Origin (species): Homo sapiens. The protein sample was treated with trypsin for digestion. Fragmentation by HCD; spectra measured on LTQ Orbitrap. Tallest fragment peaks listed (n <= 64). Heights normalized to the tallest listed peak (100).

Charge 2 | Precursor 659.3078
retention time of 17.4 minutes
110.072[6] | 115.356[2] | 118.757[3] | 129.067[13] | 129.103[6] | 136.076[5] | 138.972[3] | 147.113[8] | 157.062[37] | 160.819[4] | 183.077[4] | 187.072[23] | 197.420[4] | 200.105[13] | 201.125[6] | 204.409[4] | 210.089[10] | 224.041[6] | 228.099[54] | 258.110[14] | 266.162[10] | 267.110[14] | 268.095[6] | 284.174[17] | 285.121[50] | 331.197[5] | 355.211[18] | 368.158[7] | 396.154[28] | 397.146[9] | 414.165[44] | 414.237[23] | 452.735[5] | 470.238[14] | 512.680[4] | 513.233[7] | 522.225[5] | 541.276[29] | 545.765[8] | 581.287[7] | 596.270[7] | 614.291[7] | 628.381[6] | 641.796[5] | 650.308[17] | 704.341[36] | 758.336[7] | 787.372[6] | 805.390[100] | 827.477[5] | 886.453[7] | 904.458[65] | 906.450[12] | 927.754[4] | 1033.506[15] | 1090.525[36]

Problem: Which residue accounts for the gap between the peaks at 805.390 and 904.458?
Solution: Delta = 99.068; match: valine (V) (residue mass 99.068).

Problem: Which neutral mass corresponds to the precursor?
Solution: 1316.601 Da, the result of (m/z minus 1.00728) times 2.

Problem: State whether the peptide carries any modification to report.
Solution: Yes, report formylation on the N-terminus.

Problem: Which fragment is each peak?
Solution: 805.390 is y7, 904.458 is y8, 228.099 is b2, 285.121 is b3, 414.165 is b4, 157.062 is b1, 704.341 is y6, 1090.525 is y10, 541.276 is y5, 396.154 is b4-H2O, 187.072 is GE internal, 355.211 is y3, 284.174 is y2, 650.308 is p-H2O 2+, 1033.506 is y9, 267.110 is b3-H2O, 470.238 is y4, 258.110 is AGE internal, 200.105 is a2, 129.067 is a1, 266.162 is y2-H2O, 210.089 is b2-H2O, 545.765 is y10 2+, 147.113 is y1, 513.233 is b5, 596.270 is b6-H2O, 581.287 is y11 2+, 886.453 is y8-H2O, 110.072 is imm H, 201.125 is VT internal, 787.372 is y7-H2O, 268.095 is b3-NH3, 129.103 is y1-H2O, 452.735 is y8 2+, 136.076 is imm Y

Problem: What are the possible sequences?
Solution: (fo)-QAGEVTYADAHK
Chance of being right: 90%

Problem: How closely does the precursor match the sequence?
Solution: Calculated m/z 659.3071 implies an error of +1.0 ppm.

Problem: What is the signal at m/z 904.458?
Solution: At m/z 904.458 the ion is y8, which denotes the last 8 residues (VTYADAHK), charge 1+.

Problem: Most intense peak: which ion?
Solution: The peak at m/z 805.390 comes from y7, that is, the last 7 residues (TYADAHK), charge 1+.

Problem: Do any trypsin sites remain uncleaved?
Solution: No missed cleavages.